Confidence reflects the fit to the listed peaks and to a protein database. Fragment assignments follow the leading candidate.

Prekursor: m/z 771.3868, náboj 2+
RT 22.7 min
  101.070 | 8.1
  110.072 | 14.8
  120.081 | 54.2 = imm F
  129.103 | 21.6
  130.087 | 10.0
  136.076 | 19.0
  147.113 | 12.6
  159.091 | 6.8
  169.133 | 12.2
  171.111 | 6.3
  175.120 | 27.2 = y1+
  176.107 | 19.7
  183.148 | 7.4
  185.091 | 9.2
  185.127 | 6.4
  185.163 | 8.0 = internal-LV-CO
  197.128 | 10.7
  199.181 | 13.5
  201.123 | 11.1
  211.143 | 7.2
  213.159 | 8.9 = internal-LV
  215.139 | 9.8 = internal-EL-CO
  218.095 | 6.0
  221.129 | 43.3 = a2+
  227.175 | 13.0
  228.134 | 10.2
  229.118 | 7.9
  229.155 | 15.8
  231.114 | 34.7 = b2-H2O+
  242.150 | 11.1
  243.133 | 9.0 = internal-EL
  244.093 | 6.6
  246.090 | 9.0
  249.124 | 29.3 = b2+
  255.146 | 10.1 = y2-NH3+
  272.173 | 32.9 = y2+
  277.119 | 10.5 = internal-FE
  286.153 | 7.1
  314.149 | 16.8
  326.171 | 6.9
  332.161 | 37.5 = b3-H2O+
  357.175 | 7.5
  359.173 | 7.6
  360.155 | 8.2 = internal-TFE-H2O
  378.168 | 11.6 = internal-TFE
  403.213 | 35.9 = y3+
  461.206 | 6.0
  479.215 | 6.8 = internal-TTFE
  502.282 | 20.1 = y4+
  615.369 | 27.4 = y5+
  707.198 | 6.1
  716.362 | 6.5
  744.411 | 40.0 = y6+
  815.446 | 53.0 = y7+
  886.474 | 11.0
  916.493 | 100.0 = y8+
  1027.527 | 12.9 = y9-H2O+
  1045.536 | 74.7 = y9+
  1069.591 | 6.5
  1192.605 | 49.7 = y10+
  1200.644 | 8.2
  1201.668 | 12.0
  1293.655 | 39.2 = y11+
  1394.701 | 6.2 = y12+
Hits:
- FTTFETAELVMPR	0.99
PTMs: none; Molecular formula: C70H108N16O21S; Calculated monoisotopic mass: 1540.7596 Da; Explained intensity: 68%; Cleavages seen: 12 of 12; Protein's organism: Vibrio cholerae; Precursor neutral mass: 1540.759 Da; Order not fixed by the main ion series: none

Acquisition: Biological source: Vibrio cholerae O1 biovar El Tor str. N16961. The sample: strain: N16961; material: membrane fraction; fraction: gel band 10. enzyme=trypsin. MS used: Orbitrap Fusion Lumos.